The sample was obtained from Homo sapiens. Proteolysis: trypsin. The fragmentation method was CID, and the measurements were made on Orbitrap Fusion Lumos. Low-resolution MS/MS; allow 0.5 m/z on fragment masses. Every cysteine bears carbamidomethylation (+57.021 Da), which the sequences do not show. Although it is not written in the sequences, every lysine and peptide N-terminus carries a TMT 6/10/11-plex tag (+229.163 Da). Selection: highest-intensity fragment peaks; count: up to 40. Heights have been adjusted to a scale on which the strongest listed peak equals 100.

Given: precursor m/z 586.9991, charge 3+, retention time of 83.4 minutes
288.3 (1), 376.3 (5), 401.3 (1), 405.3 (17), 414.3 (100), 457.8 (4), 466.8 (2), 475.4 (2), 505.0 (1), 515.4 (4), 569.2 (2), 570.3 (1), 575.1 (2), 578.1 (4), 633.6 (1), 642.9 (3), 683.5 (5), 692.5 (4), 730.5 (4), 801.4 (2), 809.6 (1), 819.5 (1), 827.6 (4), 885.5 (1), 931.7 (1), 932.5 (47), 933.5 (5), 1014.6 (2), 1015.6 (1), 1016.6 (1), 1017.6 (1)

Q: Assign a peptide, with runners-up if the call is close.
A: LCNDSLPPGTVK
Est. probability: 99%

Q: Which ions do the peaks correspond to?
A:
y1+	376.3
y5+	730.5
y6+	827.6
y6++	414.3
b5+	819.5
b6+	932.5
b6++	466.8
b7++	515.4
b10++	642.9
b11++	692.5
y6-H2O++	405.3
b5-H2O+	801.4
b6-H2O++	457.8
b11-H2O++	683.5
b6+ isotope	933.5

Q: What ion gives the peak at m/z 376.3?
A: m/z 376.3: y1+, the last residue (K), charge 1+.

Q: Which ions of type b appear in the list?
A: b5, b6, b7, b10 and b11.

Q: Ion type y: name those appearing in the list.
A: y1, y5 and y6.

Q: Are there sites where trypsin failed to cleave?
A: Zero.